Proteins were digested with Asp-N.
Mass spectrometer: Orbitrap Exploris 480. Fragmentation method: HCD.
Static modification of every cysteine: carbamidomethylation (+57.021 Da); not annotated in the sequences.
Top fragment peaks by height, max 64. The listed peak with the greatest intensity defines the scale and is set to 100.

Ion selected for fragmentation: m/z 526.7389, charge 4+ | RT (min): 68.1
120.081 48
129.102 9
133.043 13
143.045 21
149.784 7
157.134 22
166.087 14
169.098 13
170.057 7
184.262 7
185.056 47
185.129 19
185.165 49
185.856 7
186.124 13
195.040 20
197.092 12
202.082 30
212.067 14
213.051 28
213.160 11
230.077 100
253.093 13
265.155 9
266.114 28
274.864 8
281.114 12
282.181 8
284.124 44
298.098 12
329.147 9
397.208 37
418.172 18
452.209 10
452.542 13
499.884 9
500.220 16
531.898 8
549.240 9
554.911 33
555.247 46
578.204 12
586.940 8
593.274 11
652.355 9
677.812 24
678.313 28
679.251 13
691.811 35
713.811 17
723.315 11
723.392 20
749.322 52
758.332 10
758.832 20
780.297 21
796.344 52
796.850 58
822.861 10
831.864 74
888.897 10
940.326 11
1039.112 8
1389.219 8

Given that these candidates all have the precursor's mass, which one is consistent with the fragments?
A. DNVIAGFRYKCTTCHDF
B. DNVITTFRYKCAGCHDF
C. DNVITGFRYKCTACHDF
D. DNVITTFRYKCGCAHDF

Result: A, DNVIAGFRYKCTTCHDF.

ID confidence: almost certain, 99%
What each peak is: 166.087 (y1 +F) | 281.114 (y2 +D) | 418.172 (y3 +H) | 578.204 (y4 +C) | 679.251 (y5 +T) | 780.297 (y6 +T) | 940.326 (y7 +C) | 796.344 (y12²⁺) | 831.864 (y13²⁺ +A) | 554.911 (y13³⁺) | 230.077 (b2 +DN) | 329.147 (b3 +V) | 758.832 (y11-H2O²⁺) | 822.861 (y13-H2O²⁺) | 212.067 (b2-H2O) | 213.051 (b2-NH3) | 202.082 (a2) | 120.081 (imm F) | 133.043 (imm C(cam)) | 555.247 (y13³⁺ M+1) | 796.850 (y12²⁺ M+1)